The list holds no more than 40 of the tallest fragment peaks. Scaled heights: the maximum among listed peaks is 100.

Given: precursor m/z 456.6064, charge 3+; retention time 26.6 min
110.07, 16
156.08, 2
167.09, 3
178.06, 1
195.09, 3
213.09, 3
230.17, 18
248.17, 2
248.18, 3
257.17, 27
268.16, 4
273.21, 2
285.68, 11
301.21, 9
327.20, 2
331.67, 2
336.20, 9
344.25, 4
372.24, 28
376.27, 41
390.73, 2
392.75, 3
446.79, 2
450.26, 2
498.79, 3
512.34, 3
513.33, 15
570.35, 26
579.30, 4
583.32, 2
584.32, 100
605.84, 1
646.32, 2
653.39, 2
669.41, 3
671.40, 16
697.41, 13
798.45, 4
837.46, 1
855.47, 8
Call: [TMT6plex]-AAPDITGHK[TMT6plex]
ID confidence: firm, 99%
Theoretical neutral mass: 1366.7974 Da; Error: -0.1 ppm; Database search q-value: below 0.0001; From protein: Ig-like domain-containing protein (NPTN, A0ABI8A4P9); Taxon: Felis catus; Precursor neutral mass: 1366.797 Da; Order not shown by the fragments: none
Peak annotations: 110.07: imm. H, 167.09: internal GH-CO, 195.09: internal GH, 213.09: internal PD, 230.17: whole tag, 257.17: y2 2+, 273.21: a1, 285.68: y3 2+, 301.21: b1, 327.20: y4-H2O 2+, 336.20: y4 2+, 344.25: a2, 372.24: b2, 376.27: y1, 392.75: y5 2+, 450.26: y6 2+, 498.79: y7 2+, 513.33: y2, 570.35: y3, 584.32: b4, 653.39: y4-H2O, 669.41: a5, 671.40: y4, 697.41: b5, 798.45: b6, 837.46: b7-H2O, 855.47: b7

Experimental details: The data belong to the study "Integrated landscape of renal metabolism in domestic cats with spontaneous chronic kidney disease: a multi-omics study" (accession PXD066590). Origin (species): Felis catus. Sample conditions: material: kidney cortex. The protein sample was treated with trypsin for digestion. Recorded on Orbitrap Fusion Lumos.